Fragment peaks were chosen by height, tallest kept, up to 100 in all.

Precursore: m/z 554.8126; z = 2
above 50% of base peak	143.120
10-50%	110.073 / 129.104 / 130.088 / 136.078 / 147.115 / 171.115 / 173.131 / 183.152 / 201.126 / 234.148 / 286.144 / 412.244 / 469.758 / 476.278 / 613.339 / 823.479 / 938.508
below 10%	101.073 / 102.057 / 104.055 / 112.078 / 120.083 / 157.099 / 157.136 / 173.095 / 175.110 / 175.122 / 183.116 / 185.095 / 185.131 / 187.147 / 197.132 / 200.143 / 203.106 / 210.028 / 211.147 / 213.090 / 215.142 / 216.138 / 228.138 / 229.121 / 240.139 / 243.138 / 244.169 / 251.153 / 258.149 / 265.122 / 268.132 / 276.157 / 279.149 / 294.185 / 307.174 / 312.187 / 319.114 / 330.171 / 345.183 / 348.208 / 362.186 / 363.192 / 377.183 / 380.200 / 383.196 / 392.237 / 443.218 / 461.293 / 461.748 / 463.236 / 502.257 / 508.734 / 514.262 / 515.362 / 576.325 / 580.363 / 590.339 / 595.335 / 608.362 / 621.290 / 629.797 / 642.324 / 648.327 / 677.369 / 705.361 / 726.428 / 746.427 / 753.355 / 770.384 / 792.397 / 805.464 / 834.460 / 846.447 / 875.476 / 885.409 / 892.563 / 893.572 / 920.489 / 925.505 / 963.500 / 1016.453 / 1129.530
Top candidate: GIDPIHLESK
Estimated probability: 99%
Other candidates: n/a
Modifications: none | Elemental formula: C49H81N13O16 | Monoisotopic mass: 1107.5924 Da | Explained intensity: 69% | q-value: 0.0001 | From protein: Metal ABC transporter substrate-binding protein (BTBSAS_40079, A0A1D2LM45) | Protein's organism: Brochothrix thermosphacta | Precursor neutral mass: 1107.611 Da
Fragment assignments:
143.12: a2+
823.48: y7+
171.12: b2+
412.24: y7++
613.34: y5+
130.09: y1-NH3+
938.51: y8+
129.10: y1-H2O+
234.15: y2+
469.76: y8++
286.14: b3+
147.12: y1+
110.07: imm(H)
201.13: internal-ID-CO
476.28: y4+
183.15: internal-PI-CO
185.10: internal-DP-CO
590.34: internal-PIHLE
215.14: internal-LE-CO
229.12: internal-ID
330.17: internal-LES
726.43: y6+
348.21: internal-PIH
258.15: a3+
363.19: y3+
463.24: internal-DPIH
251.15: internal-IH
211.15: internal-PI
677.37: internal-PIHLES
102.06: imm(E)
380.20: internal-HLE
216.14: y2-H2O+
461.29: internal-PIHL
345.18: y3-H2O+
875.48: b8+
213.09: internal-DP
805.46: y7-H2O+
383.20: b4+
243.14: internal-LE
268.13: b3-H2O+
307.17: y5++
362.19: internal-HLE-H2O
746.43: b7+
920.49: y8-H2O+
Likely interfering peptide: TTTVEIMDQQAMHR/3 at m/z 554.27, with y1+ 175.12, b2+ 203.11, y4+ 514.26, y5+ 642.32, y6+ 770.38, y7+ 885.41, y8+ 1016.45

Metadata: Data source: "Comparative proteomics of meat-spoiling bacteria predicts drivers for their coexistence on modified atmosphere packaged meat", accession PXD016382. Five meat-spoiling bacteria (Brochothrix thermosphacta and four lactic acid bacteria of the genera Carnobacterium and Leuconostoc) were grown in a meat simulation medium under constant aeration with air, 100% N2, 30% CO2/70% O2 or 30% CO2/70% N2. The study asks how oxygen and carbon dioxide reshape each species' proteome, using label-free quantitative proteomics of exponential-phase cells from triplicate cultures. Sample conditions: material: bacterial cells; medium: meat simulation medium; time: exponential growth phase. Proteolysis: trypsin. Fragment spectra were generated by HCD and measured on Q Exactive HF-X.